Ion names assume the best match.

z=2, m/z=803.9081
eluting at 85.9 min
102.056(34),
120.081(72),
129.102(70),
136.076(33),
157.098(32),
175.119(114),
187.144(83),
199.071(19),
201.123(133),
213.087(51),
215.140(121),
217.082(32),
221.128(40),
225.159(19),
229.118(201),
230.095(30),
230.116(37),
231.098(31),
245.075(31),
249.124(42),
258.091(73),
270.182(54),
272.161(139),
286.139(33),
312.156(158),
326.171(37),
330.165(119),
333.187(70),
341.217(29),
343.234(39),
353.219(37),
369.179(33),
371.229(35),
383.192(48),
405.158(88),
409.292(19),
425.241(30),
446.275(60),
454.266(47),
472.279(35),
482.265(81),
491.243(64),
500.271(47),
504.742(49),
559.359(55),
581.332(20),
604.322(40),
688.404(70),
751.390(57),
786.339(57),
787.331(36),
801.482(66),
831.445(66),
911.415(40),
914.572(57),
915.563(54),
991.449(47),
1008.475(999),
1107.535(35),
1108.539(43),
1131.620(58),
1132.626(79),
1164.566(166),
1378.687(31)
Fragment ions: y1 +R (175.119) | y5 (491.243) | y6 +L (604.322) | y7 +F (751.390) | y8 +C(+57.02) (911.415) | y9 +P (1008.475) | y9++ (504.742) | y10 +V (1107.535) | y11 +G (1164.566) | y13 +TL (1378.687) | b2 +VE (229.118) | b3 +T (330.165) | b5 +LG (500.271) | y9-NH3 (991.449) | b3-H2O (312.156) | b4-H2O (425.241) | b5-H2O (482.265) | b6-H2O (581.332) | a2 (201.123) | a5 (472.279) | internal GV-CO (129.102) | internal GV (157.098) | internal TL-CO (187.144) | internal ET-H2O (213.087) | internal TL (215.140) | internal PC(+57.02)-CO (230.095) | internal ET (231.098) | internal PC(+57.02) (258.091) | internal LGV (270.182) | internal TLG (272.161) | internal TLGV (371.229) | internal PC(+57.02)F (405.158) | imm(E) (102.056) | imm(F) (120.081) | y10 iso1 (1108.539)
Interpretation: VETLGVPC(+57.02)FLGGMAR
Match confidence: confident, 99%
PTMs: carbamidomethylation on C8
Error: +0.6 ppm
Intensity explained: 72%
Observed mass: 1605.802 Da
Stretches of unproven order: V1-E2, G11-A14

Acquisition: The material is from Homo sapiens. The sample: material: primary macrophages; treatment: uninfected; time: 6 h; extract: phosphopeptide enrichment (iron affinity); method: Q Exactive positive DDA top10 HCD, 110 min gradient. Fragmentation mode: HCD.